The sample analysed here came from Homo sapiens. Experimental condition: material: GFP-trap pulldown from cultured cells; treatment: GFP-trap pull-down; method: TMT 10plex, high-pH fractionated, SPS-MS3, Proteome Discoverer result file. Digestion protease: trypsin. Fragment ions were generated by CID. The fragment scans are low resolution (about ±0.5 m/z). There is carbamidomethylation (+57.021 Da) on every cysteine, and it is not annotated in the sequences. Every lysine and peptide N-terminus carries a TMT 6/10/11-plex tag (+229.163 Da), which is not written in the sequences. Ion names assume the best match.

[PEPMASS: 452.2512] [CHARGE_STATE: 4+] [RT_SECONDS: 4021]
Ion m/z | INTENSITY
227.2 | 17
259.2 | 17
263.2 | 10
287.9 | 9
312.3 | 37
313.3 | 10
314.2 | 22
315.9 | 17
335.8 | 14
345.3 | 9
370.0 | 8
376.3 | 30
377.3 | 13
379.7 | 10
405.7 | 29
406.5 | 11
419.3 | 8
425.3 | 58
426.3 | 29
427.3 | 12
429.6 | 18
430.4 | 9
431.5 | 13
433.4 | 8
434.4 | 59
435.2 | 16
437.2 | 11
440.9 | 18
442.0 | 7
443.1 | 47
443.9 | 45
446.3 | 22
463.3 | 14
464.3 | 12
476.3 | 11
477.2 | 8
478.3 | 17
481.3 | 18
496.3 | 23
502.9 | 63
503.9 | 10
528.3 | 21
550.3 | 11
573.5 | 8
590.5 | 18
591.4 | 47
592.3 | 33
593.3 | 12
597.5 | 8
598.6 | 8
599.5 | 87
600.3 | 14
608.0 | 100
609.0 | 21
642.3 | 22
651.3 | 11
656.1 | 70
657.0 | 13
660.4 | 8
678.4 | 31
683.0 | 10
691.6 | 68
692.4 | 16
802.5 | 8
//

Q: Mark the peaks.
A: {"y2": 312.3, "y6^2+": 370.0, "y3": 425.3, "y7^2+": 434.4, "b2-H2O": 446.3, "y4-H2O": 478.3, "y4": 496.3, "y8^2+": 502.9, "y5-H2O": 591.4, "b8^2+": 599.5, "y10^2+": 608.0, "b9^2+": 656.1, "b10^2+": 691.6, "b5": 802.5}

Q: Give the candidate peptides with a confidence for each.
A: FSQPLHEEIALHR (confident, 99%)

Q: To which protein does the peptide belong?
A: Mitogen-activated protein kinase kinase kinase 6 (MAP3K6, O95382), residues 686 to 698.

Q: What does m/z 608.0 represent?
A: It is y10^2+ at m/z 608.0: the last 10 residues (PLHEEIALHR), charge 2+.

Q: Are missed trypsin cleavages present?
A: Missed sites: 0.

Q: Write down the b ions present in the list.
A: b5, b8, b9 and b10.